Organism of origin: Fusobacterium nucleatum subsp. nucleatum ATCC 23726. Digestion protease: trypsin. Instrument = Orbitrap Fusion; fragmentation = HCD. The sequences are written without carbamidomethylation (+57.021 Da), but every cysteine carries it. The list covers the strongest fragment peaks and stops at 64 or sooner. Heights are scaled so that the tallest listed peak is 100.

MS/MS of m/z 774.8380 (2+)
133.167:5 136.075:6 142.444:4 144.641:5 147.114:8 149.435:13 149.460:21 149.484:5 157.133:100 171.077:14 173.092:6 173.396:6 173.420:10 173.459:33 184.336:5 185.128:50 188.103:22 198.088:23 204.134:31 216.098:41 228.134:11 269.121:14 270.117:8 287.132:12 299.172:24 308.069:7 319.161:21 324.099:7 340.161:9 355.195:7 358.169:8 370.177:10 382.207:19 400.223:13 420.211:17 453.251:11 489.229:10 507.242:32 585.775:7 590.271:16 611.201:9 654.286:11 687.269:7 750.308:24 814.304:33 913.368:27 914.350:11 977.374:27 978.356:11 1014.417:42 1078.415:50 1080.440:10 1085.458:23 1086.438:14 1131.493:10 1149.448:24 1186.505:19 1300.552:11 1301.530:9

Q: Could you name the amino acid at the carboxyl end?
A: Lysine, written K.

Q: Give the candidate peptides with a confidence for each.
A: AINTATYCM(ox)STDGK
Posterior probability: 0.99

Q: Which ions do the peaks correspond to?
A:
136.08: imm Y
147.11: y(1)
157.13: a(2)
173.09: int TA
185.13: b(2)
188.10: int NT-28
198.09: int NT-18
204.13: y(2)
216.10: int NT
228.13: int IN
299.17: b(3)
319.16: y(3)
382.21: b(4)-18
400.22: b(4)
420.21: y(4)
453.25: b(5)-18
489.23: y(5)-18
507.24: y(5)
654.29: y(6)
750.31: y(7)-64
814.30: y(7)
913.37: y(8)-64
977.37: y(8)
1014.42: y(9)-64
1078.42: y(9)
1085.46: y(10)-64
1149.45: y(10)
1186.51: y(11)-64
1300.55: y(12)-64